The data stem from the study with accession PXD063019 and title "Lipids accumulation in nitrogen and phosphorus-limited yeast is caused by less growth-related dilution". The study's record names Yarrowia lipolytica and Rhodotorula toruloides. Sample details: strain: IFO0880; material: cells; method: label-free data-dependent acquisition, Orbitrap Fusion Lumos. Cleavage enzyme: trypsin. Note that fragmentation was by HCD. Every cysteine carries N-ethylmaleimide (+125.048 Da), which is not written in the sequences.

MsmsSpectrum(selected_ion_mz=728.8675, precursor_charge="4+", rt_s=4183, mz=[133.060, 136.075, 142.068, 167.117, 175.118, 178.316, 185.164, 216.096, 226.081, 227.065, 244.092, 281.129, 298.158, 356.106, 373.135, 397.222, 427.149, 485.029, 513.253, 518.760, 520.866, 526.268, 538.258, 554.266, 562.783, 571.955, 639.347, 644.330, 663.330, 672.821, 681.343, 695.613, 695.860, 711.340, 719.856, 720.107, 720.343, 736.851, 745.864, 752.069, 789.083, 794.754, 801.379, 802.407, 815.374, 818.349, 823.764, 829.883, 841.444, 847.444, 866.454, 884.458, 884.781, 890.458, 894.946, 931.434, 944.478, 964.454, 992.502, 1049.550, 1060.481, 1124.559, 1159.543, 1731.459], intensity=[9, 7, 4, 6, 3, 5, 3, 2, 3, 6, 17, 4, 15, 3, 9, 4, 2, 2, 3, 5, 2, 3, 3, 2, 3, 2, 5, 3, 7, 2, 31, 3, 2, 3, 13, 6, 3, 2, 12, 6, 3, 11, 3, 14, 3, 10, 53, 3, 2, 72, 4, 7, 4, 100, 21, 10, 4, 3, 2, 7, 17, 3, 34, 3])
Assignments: 175.12 y1, 538.26 y4, 518.76 y8++, 681.34 y11++, 745.86 y12++, 802.41 y13++, 894.95 y15++, 944.48 y16++, 1049.55 y18++, 752.07 y19+++, 794.75 y20+++, 823.76 y21+++, 847.44 y22+++, 890.46 y23+++, 244.09 b2, 373.14 b3, 513.25 b9++, 1124.56 b10, 562.78 b10++, 992.50 y17-NH3++, 226.08 b2-H2O, 227.07 b2-NH3, 356.11 b3-NH3, 427.15 b4-NH3, 216.10 a2, 136.08 imm. Y
Shortlist: {"DQEASQRPLVGQLEPLDNLRDEYAR": "firm, 99%"}
PTMs: none
Chemical formula: C123H198N38O44
Share of listed intensity explained: 65%
Bonds covered: 14 of 24
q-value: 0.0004
Measured neutral mass: 2911.441 Da
Residues whose order the peaks leave open: D1-Q2, P8-L9, G11-Q12, P15-D17, N18-D21, E22-A24